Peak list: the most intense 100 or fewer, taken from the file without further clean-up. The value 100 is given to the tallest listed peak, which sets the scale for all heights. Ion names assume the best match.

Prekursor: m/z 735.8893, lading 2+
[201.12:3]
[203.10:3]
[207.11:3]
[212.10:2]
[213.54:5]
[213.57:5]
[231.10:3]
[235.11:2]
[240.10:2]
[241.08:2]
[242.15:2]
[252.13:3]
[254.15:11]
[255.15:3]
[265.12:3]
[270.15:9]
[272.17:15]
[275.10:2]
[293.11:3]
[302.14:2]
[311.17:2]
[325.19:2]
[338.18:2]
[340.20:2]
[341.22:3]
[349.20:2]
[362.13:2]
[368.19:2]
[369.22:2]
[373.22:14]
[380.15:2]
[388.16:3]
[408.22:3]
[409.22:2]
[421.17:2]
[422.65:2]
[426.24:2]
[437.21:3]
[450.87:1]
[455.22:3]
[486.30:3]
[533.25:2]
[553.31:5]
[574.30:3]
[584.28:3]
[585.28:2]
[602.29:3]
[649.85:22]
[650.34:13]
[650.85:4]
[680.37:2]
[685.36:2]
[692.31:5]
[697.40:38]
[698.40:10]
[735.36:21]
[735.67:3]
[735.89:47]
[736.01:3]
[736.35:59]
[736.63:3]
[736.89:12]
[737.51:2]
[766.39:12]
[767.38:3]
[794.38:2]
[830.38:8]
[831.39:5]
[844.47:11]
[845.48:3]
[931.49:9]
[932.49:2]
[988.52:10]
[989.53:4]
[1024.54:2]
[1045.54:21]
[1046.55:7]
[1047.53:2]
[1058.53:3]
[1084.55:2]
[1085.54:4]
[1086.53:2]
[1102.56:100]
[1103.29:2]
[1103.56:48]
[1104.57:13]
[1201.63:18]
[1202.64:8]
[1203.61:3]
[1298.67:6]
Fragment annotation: 1102.56 = y11+ | 1103.56 = y11+ M+1 | 735.89 = parent++ | 697.40 = y6+ | 649.85 = y13++ | 1045.54 = y10+ | 1201.63 = y12+ | 272.17 = y2+ | 373.22 = y3+ | 1104.57 = y11+ M+2 | 844.47 = y7+ | 254.15 = int. PVG | 988.52 = y9+ | 698.40 = y6+ M+1 | 931.49 = y8+ | 270.15 = b3+ | 1202.64 = y12+ M+1 | 1046.55 = y10+ M+1 | 1298.67 = y13+ | 989.53 = y9+ M+1 | 1085.54 = y11-NH3+ | 341.22 = a4+ | 255.15 = y2-NH3+ | 845.48 = y7+ M+1 | 408.22 = b5-H2O+ | 252.13 = b3-H2O+ | 486.30 = y4+ | 311.17 = int. PVGG | 1084.55 = y11-H2O+ | 368.19 = int. PVGGG | 426.24 = b5+ | 932.49 = y8+ M+1 | 685.36 = y14++ | 242.15 = a3+ | 680.37 = y6-NH3+ | 369.22 = b4+
First choice: TAPVGGGSFPNITPR
Chance of being right: 99%
Precursor mass error: +0.9 ppm | Matched intensity: 64% | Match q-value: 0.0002 | Precursor neutral mass: 1469.764 Da | Cleavage: one end was not made by the enzyme | Residues whose order the peaks leave open: P10-N11, P14-R15

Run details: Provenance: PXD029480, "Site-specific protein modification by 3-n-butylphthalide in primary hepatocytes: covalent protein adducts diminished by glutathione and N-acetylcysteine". Biological source: Rattus norvegicus. The protein sample was treated with trypsin for digestion. The measurements were made on Q Exactive HF-X.